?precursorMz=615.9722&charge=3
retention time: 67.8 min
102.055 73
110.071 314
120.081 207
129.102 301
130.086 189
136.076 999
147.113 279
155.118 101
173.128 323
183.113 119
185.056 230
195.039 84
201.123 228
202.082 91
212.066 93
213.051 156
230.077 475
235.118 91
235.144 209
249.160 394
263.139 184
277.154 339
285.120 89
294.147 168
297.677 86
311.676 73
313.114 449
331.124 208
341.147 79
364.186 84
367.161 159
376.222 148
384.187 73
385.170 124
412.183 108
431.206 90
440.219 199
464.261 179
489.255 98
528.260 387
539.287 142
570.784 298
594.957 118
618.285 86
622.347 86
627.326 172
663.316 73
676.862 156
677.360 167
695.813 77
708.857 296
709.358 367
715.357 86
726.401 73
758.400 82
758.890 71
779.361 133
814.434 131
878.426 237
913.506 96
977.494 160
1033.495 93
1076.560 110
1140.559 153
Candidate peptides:
1) DNTVYLYVVNHPHM[+15.9949]K | almost certain, 99%
Explained intensity: 80%
Cleavages seen: 12 of 14
Organism: Homo sapiens
Order taken from the database: D1-N2, N10-H11
Interpreted peaks:
102.055 73 = unassigned
110.071 314 = imm H
120.081 207 = unassigned
129.102 301 = y1-H2O
130.086 189 = y1-NH3
136.076 999 = imm Y
147.113 279 = y1
155.118 101 = unassigned
173.128 323 = internal TV-CO
183.113 119 = internal TV-H2O
185.056 230 = unassigned
195.039 84 = unassigned
201.123 228 = internal TV
202.082 91 = a2
212.066 93 = b2-H2O
213.051 156 = b2-NH3
230.077 475 = b2
235.118 91 = internal HP
235.144 209 = internal VY-CO
249.160 394 = internal YL-CO
263.139 184 = internal VY
277.154 339 = internal YL
285.120 89 = unassigned
294.147 168 = y2
297.677 86 = unassigned
311.676 73 = unassigned
313.114 449 = b3-H2O
331.124 208 = b3
341.147 79 = unassigned
364.186 84 = internal TVY
367.161 159 = unassigned
376.222 148 = internal VYL
384.187 73 = unassigned
385.170 124 = unassigned
412.183 108 = b4-H2O
431.206 90 = y3
440.219 199 = internal YLY
464.261 179 = y4-CH4SO
489.255 98 = y8²⁺
528.260 387 = y4
539.287 142 = internal VYLY
570.784 298 = y9²⁺
594.957 118 = unassigned
618.285 86 = unassigned
622.347 86 = unassigned
627.326 172 = y10²⁺
663.316 73 = unassigned
676.862 156 = y11-CH4SO²⁺
677.360 167 = y11-CH4SO²⁺ isotope
695.813 77 = unassigned
708.857 296 = y11²⁺
709.358 367 = y11²⁺ isotope
715.357 86 = unassigned
726.401 73 = unassigned
758.400 82 = unassigned
758.890 71 = unassigned
779.361 133 = y6
814.434 131 = y7-CH4SO
878.426 237 = y7
913.506 96 = unassigned
977.494 160 = y8
1033.495 93 = unassigned
1076.560 110 = y9-CH4SO
1140.559 153 = y9

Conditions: Organism(s): Homo sapiens. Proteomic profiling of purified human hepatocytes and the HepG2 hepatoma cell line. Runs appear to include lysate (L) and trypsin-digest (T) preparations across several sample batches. Recorded for this sample: method: Q Exactive, LC-MS/MS. The digesting enzyme was trypsin. Fragmentation used: HCD.